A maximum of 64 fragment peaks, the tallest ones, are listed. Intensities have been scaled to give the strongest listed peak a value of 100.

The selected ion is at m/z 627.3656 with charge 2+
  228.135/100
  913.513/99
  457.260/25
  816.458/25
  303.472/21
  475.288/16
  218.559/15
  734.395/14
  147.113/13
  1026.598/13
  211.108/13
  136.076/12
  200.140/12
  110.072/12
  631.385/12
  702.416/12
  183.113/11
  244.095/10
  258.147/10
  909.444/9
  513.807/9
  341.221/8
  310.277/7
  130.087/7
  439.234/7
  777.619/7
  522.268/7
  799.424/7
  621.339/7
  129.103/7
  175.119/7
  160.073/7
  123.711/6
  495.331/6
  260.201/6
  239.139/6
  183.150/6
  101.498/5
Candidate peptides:
  LNLPNAGVTVQK	firm, 99%
Molecular formula: C55H96N16O17 | Explained intensity: 67% | Cleavages seen: 7 of 11 | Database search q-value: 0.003 | Protein match: Thioredoxin reductase 1, mitochondrial (Trxr1, P91938) | Location: 399-410 | Taxon: Drosophila melanogaster | Neutral mass: 1252.717 Da | Termini: one end was not made by the enzyme | Residues whose order the peaks leave open: L1-N2, G7-V8, T9-Q11
Assignments: y_1-H2O at 129.103; y_1-NH3 at 130.087; y_1 at 147.113; a_2 at 200.140; b_2-NH3 at 211.108; b_2 at 228.135; y_2-NH3 at 258.147; b_3 at 341.221; int NLPN at 439.234; y_9++ at 457.260; y_4 at 475.288; y_10++ at 513.807; y_6 at 631.385; y_7 at 702.416; y_8 at 816.458; y_9 at 913.513; y_10 at 1026.598

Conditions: The sample was prepared from Drosophila melanogaster. The sample: material: cultured cells; medium: Schneider's Drosophila medium; time: 48 h. The peptides result from digestion with trypsin. The spectra come from Q Exactive HF, and fragmentation was by HCD.